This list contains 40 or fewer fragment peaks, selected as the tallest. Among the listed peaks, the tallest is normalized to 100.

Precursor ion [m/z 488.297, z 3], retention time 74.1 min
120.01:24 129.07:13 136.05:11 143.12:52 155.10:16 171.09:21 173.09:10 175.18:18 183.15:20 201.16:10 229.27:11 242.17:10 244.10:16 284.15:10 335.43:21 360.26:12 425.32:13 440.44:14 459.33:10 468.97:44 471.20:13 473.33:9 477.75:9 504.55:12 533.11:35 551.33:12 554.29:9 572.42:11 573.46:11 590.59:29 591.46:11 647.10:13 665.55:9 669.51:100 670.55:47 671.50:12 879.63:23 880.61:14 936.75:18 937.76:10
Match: GLLDGAGPLPLVGKR (99%)
Backbone bonds with an ion: 11 of 14 | Taxon: Toxoplasma gondii
Peaks accounted for:
175.18  y1
360.26  y3
459.33  y4
572.42  y5
669.51  y6
335.43  y6^2+
879.63  y8
440.44  y8^2+
936.75  y9
468.97  y9^2+
504.55  y10^2+
533.11  y11^2+
590.59  y12^2+
647.10  y13^2+
171.09  b2
284.15  b3
143.12  a2
670.55  y6 13C
880.61  y8 13C
937.76  y9 13C

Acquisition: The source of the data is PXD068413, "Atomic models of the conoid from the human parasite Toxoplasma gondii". The sample was prepared from Toxoplasma gondii. Proteins were subjected to digestion with trypsin. Note that the instrument was Orbitrap Eclipse. Fragments were measured at unit resolution, so match them within 0.5 m/z.